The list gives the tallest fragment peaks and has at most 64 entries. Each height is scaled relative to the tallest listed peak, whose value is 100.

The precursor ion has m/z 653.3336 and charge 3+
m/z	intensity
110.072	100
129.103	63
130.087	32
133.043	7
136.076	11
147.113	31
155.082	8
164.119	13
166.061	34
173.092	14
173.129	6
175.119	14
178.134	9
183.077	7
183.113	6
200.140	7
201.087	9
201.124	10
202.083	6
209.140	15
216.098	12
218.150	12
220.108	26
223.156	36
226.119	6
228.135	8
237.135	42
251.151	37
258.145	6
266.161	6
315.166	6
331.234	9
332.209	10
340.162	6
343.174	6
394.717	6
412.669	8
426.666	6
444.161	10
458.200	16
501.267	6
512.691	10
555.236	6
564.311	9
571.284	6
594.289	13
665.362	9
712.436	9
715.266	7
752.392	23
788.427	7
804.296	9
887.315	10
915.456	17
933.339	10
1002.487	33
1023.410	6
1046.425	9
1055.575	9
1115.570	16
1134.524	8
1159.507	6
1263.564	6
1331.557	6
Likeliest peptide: EALNSLSQLSYSTSSSKR (probable)
Mods: none; Chemical formula: C81H136N24O32; Precursor mass error: +1.9 ppm; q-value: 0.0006; Stretches of unproven order: E1-A2, L3-Q8, S14-K17
Fragment assignments: {"y9+": 1002.487, "y7+": 752.392, "y8+": 915.456, "y10+": 1115.570, "y1+": 175.119, "a2+": 173.092, "imm. Y": 136.076, "b2+": 201.087, "y5+": 564.311, "y6+": 665.362, "b2-H2O+": 183.077}
Probable second peptide in the scan: VHKEC[+57.0215]C[+57.0215]HGDLLEC[+57.0215]ADDRADLAK, charge 4, m/z 653.80; its peaks: y1+ 147.113, y2+ 218.150, b2+ 237.135, y3+ 331.234, y7+ 788.427, y10+ 1134.524, y11+ 1263.564

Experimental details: Sample from Mus musculus. The sample: strain: C57BL/6J; material: isolated lung alveolar type 2 cells; genotype: Sftpc I73T knock-in (I73T/CreERT). The digestion used trypsin. These are HCD spectra acquired on Q Exactive HF.